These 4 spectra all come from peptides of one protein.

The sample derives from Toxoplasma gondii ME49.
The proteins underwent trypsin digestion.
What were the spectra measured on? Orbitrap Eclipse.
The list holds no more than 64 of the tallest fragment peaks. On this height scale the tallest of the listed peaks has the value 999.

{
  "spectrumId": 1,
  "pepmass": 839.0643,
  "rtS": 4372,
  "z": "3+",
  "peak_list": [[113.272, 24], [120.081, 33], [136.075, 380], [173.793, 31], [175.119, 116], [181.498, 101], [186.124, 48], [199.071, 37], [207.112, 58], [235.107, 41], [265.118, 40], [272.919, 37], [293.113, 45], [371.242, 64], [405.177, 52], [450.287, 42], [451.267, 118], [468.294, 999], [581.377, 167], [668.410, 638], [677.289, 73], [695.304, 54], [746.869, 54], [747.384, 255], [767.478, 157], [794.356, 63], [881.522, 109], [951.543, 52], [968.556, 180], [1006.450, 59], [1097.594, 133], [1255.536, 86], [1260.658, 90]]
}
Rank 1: SAYTSGQVTEC[Carbamidomethyl]AYESNVSLPPVR (confidence 0.99)
Peaks accounted for: y4 468.294, y6 668.410, imm Y 136.075, y9 968.556, y5 581.377, y7 767.478, y10 1097.594, y4-NH3 451.267, y1 175.119, y8 881.522, y11 1260.658, b12 1255.536, b7-H2O 677.289, y3 371.242, b10-H2O 1006.450, internal AY-CO 207.112, b7 695.304, b4-H2O 405.177, y3 2+ 186.124, internal YE 293.113, internal AY 235.107, internal YT 265.118

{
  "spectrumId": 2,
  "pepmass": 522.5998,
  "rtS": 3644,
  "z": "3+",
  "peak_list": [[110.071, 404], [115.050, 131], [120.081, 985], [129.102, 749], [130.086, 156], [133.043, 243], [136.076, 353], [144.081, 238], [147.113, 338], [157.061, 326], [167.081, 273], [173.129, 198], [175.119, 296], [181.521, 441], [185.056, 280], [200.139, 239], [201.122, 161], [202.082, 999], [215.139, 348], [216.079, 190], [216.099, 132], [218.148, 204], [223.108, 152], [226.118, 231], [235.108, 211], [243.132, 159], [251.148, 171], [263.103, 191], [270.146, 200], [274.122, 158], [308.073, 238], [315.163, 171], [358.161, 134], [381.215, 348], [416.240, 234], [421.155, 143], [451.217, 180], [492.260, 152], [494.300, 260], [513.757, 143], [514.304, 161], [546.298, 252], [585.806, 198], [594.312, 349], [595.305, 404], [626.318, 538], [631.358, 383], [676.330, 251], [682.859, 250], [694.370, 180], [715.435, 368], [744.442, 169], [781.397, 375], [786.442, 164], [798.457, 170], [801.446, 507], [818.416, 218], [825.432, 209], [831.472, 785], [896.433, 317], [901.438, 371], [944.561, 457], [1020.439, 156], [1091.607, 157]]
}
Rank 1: SNIC[Carbamidomethyl]M[Oxidation]ISLHIYAK (confidence 0.99)
Peaks accounted for: b2 202.082, y7 831.472, y1-H2O 129.102, y10 2+ 626.318, y8 944.561, imm H 110.071, y5 631.358, imm Y 136.076, y3 381.215, y1 147.113, b2-NH3 185.056, y4 494.300, y9 2+ 546.298, y11 2+ 682.859, imm C(cam) 133.043, y2-H2O 200.139, y7 2+ 416.240, y2 218.148, b3 315.163, y6 744.442, y9-CH4SO 2+ 514.304, y2-NH3 201.122, y9 1091.607, y1-NH3 130.086

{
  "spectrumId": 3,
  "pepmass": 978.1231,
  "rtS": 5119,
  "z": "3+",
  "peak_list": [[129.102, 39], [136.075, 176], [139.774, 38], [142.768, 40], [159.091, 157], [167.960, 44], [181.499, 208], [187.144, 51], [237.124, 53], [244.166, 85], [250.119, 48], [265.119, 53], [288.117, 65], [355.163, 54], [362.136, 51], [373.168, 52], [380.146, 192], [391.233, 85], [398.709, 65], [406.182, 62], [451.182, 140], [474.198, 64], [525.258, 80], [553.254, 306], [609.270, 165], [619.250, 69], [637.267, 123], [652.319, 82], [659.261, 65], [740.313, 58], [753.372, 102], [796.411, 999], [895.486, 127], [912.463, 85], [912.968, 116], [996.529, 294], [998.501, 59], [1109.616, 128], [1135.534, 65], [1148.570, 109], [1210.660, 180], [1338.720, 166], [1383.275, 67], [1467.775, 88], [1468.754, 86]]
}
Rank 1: YTDAWWNGDPSTAEGATLTVPNGHFPK (confidence 0.99)
Peaks accounted for: y7 796.411, internal PNGHF 553.254, y9 996.529, b3 380.146, y11 1210.660, imm Y 136.075, y13 1338.720, a5 609.270, imm W 159.091, b4 451.182, y10 1109.616, y8 895.486, b5 637.267, y18 2+ M+1 912.968, y22 2+ 1148.570, y14 1467.775, y3 391.233, y2 244.166, y18 2+ 912.463, b5-H2O 619.250, y7 2+ 398.709, internal TDAW 474.198, internal PNGH 406.182, y20 2+ 998.501, b2 265.119, a2 237.124, internal WW 373.168, b3-H2O 362.136, y1-H2O 129.102

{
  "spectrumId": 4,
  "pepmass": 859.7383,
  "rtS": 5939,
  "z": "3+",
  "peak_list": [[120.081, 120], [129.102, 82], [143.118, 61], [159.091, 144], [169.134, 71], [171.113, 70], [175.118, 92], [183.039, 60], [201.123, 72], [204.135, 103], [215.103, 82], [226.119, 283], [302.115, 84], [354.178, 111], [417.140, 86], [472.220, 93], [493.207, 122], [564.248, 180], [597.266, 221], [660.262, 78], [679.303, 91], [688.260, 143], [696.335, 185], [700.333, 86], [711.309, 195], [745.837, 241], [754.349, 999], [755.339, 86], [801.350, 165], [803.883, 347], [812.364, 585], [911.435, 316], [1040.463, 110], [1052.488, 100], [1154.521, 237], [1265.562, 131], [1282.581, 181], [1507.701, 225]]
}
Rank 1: GDVDDWIGLVPQQNEVTFAC[Carbamidomethyl]EGK (confidence 0.99)
Peaks accounted for: y13 2+ 754.349, y7 812.364, y14 2+ 803.883, y8 911.435, internal PQ 226.119, y13-NH3 2+ 745.837, y10 1154.521, y13 1507.701, internal PQQNE 597.266, y6 711.309, internal PQQNEV 696.335, y11 1282.581, y5 564.248, b7 801.350, imm W 159.091, b6 688.260, y11-NH3 1265.562, y4 493.207, imm F 120.081, internal PQQ 354.178, y9 1040.463, y2 204.135, internal DWIG 472.220, internal DDW 417.140, internal DW 302.115, y1-H2O 129.102, internal DV 215.103, a6 660.262, internal VT 201.123, internal IG 171.113, internal IG-CO 143.118

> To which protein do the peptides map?
SAG-related sequence SRS29A (SRS29A, S8GAG4).

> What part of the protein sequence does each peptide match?
GDVDDWIGLVPQQNEVTFACEGK (70-92), SNICMISLHIYAK (171-183), SAYTSGQVTECAYESNVSLPPVR (184-206), YTDAWWNGDPSTAEGATLTVPNGHFPK (254-280).

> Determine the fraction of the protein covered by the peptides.
In residues: 86 of 420, or 20%.